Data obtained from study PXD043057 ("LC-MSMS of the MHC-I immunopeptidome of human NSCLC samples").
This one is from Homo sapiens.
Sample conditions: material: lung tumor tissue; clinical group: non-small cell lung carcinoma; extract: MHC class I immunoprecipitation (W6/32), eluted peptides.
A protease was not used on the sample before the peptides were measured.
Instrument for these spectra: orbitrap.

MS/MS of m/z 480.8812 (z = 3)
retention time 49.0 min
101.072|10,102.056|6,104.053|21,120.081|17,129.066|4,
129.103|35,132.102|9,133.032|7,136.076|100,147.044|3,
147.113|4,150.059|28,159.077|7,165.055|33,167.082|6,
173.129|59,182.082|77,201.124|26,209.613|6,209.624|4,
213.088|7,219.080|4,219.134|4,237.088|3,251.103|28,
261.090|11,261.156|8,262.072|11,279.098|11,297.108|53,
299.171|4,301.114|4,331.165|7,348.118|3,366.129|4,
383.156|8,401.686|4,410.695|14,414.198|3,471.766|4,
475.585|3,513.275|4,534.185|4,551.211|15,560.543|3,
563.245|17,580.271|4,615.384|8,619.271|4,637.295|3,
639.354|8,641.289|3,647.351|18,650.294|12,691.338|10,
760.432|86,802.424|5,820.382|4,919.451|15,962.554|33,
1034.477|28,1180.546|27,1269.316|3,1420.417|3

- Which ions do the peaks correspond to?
  y1	150.059
b5	563.245
b6	691.338
b7	820.382
b7++	410.695
b8	919.451
b9	1034.477
y2-NH3	261.090
b7-H2O++	401.686
b11-H2O++	637.295
imm(Q)	101.072
imm(E)	102.056
imm(M)	104.053

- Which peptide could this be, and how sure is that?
  GRMSMKEVDEQM
Est. probability: 99%

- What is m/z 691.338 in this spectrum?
  The ion b6 accounts for m/z 691.338: the first 6 residues (GRMSMK), charge 1+.